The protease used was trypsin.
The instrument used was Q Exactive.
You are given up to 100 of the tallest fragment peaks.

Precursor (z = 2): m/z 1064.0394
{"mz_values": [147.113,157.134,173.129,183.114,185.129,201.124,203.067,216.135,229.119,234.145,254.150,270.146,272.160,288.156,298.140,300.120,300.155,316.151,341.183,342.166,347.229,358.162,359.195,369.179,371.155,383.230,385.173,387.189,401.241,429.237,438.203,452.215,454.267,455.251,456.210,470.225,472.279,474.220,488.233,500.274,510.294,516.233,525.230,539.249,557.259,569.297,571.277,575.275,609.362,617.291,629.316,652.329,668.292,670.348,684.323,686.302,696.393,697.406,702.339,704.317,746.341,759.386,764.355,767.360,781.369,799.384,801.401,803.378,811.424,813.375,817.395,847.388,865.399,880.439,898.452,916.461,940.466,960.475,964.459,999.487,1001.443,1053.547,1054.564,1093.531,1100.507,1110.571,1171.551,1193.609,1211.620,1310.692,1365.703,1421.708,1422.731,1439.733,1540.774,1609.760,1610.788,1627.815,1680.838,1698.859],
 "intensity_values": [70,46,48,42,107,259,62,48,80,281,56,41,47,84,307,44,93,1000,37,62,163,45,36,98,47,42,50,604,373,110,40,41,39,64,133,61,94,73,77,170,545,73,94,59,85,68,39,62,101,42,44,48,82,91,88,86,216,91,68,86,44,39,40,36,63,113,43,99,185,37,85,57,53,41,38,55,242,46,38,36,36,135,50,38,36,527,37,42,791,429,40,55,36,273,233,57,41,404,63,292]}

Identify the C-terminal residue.
Lysine, K.

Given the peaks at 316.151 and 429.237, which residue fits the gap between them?
With a residue mass of 113.084, leucine or isoleucine (L/I) matches the gap of 113.086.

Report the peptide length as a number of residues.
Length: 20 residues.

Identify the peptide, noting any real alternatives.
* ISDIASTEVTGLEDSVYLSK	confident

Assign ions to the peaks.
y1 = 147.11, internal-IA-CO = 157.13, a2 = 173.13, b2-H2O = 183.11, internal-IA = 185.13, b2 = 201.12, internal-SD = 203.07, y2-H2O = 216.14, internal-DI = 229.12, y2 = 234.15, internal-IAS-H2O = 254.15, internal-IAS = 272.16, a3 = 288.16, b3-H2O = 298.14, internal-DIA = 300.16, b3 = 316.15, y3 = 347.23, internal-LED = 358.16, internal-SDIA = 387.19, a4 = 401.24, b4 = 429.24, a5 = 472.28, b5 = 500.27, y4 = 510.29, b6-H2O = 569.30, y5 = 609.36, b7-H2O = 670.35, y6 = 696.39, b8-H2O = 799.38, y7 = 811.42, b8 = 817.40, b9-H2O = 898.45, b9 = 916.46, y8 = 940.47, y9 = 1053.55, y10-NH3 = 1093.53, y10 = 1110.57, y11-H2O = 1193.61, y11 = 1211.62, y12 = 1310.69, y13-H2O = 1421.71, y13 = 1439.73, y14 = 1540.77, y15-NH3 = 1610.79, y15 = 1627.82, y16-H2O = 1680.84, y16 = 1698.86

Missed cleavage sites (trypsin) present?
Zero.

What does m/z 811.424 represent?
m/z 811.424 is labelled y7, which refers to the last 7 residues (DSVYLSK), charge 1+.